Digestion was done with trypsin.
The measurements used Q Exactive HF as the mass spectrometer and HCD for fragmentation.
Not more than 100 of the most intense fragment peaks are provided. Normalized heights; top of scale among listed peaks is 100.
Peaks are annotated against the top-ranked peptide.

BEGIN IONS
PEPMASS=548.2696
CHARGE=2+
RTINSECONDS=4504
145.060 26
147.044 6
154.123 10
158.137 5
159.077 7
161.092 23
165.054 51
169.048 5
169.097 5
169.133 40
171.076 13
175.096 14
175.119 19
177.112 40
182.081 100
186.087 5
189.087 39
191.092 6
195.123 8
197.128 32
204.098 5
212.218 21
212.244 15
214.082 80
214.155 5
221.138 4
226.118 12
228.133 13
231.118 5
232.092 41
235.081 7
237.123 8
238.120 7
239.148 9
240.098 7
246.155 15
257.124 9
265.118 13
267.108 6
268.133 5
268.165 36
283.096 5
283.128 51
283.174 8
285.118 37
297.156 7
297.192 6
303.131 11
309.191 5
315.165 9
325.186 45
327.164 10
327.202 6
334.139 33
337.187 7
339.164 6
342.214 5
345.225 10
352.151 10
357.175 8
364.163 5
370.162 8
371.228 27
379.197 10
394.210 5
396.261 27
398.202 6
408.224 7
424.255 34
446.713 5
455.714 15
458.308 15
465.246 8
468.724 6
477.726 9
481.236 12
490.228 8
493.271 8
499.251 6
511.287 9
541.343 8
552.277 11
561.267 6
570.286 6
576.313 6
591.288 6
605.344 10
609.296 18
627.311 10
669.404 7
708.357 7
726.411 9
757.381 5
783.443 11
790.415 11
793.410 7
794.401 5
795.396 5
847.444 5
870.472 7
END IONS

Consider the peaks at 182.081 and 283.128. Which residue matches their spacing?
That is a gap of 101.047, so it matches threonine (T) (residue mass 101.048).

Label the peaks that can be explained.
145.060 b2
182.081 y1
204.098 a3
214.082 b3-H2O
228.133 int(VAG)
232.092 b3
265.118 y2-H2O
268.165 int(APV)
283.128 y2
285.118 b4-H2O
303.131 b4
315.165 int(AGVS)
325.186 int(PVAG)
327.202 int(VAGV)
352.151 y3-H2O
370.162 y3
424.255 int(PVAGV)
481.236 b6-H2O
499.251 b6
511.287 int(PVAGVS)
552.277 b7-H2O
570.286 b7
609.296 b8-H2O
627.311 b8
793.410 y8
795.396 b10-H2O

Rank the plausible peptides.
#1 SGSAPVAGVSTY, high